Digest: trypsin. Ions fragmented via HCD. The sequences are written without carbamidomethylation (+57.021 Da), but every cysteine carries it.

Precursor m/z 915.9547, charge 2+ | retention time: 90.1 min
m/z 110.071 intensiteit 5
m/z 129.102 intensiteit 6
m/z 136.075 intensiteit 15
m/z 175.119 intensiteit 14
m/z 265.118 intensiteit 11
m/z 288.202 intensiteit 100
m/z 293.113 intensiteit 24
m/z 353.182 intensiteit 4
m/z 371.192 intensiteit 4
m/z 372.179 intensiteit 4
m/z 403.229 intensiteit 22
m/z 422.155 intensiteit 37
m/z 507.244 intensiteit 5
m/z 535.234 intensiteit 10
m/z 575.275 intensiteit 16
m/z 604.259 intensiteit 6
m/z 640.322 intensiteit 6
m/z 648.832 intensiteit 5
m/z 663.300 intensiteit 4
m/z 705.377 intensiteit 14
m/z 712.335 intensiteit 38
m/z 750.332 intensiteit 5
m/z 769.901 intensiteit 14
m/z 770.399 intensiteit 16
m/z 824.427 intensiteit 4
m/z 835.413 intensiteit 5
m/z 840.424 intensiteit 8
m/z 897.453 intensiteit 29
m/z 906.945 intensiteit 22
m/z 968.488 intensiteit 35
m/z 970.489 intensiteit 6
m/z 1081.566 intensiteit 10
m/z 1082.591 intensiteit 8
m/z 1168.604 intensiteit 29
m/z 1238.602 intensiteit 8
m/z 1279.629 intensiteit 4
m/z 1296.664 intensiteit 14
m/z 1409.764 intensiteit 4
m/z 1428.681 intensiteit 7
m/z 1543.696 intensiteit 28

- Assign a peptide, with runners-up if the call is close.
  YEELQSLAGKHGDDLR - confident

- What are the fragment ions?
  175.119,y1
288.202,y2
403.229,y3
575.275,y5
712.335,y6
840.424,y7
897.453,y8
968.488,y9
1081.566,y10
1168.604,y11
1296.664,y12
648.832,y12++
705.377,y13++
769.901,y14++
293.113,b2
422.155,b3
535.234,b4
663.300,b5
750.332,b6
1428.681,b13
1543.696,b14
1279.629,y12-NH3
640.322,y12-NH3++
1238.602,b11-H2O
265.118,a2
507.244,a4
906.945,prec-H2O++
353.182,internal ELQ-H2O
371.192,internal ELQ
372.179,internal EEL
110.071,imm. H
136.075,imm. Y
770.399,y14++ isotope